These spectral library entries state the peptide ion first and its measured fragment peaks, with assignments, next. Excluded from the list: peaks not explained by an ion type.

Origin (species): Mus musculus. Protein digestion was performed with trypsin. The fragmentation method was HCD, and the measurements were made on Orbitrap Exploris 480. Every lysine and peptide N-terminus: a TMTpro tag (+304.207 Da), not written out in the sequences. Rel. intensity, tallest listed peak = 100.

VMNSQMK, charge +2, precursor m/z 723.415
404.285:100 (b1)
451.323:84 (y1)
305.216:83 (cleaved tag)
582.364:54 (y2)
376.290:51 (a1)
649.370:51 (b3)
864.462:47 (b5)
1042.542:42 (y6)
535.326:40 (b2)
797.457:40 (y4)
911.501:39 (y5)
736.402:19 (b4)
710.424:19 (y3)
995.507:18 (b6)
836.472:16 (a5)
846.452:12 (b5-H2O)
621.378:11 (a3)
693.394:11 (y3-NH3)
714.906:10 (parent-NH3++)
Confidence: 99%

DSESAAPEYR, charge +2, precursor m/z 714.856
136.077:100 (immonium Y)
1009.464:38 (y9)
338.184:34 (y2)
175.120:24 (y1)
794.391:19 (b5)
865.429:17 (b6)
209.093:17 (internal-PE-H2O)
793.389:13 (y7)
547.255:10 (y4-NH3)
564.282:9 (y4)
723.354:8 (b4)
227.104:7 (internal-PE)
420.245:6 (b1)
636.321:6 (b3)
321.158:5 (y2-NH3)
922.433:5 (y8)
706.353:5 (y6)
635.319:4 (y5)
305.216:4 (cleaved tag)
199.109:3 (internal-PE-CO)
618.293:3 (y5-NH3)
158.094:3 (y1-NH3)
Confidence: 99%

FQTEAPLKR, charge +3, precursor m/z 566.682
175.120:100 (y1)
444.805:95 (y5++)
810.436:74 (b4)
580.345:59 (b2)
817.565:55 (y4)
452.286:53 (b1)
881.475:47 (b5)
800.536:45 (y4-NH3)
1118.693:44 (y7)
888.602:40 (y5)
1246.753:40 (y8)
681.394:38 (b3)
305.216:35 (cleaved tag)
1017.646:29 (y6)
120.082:29 (immonium F)
424.291:26 (a1)
663.383:23 (b3-H2O)
400.773:21 (y4-NH3++)
409.286:19 (y4++)
623.880:18 (y8++)
782.442:18 (a4)
590.398:16 (y2-NH3)
1091.622:16 (b7)
871.574:15 (y5-NH3)
Confidence: 99%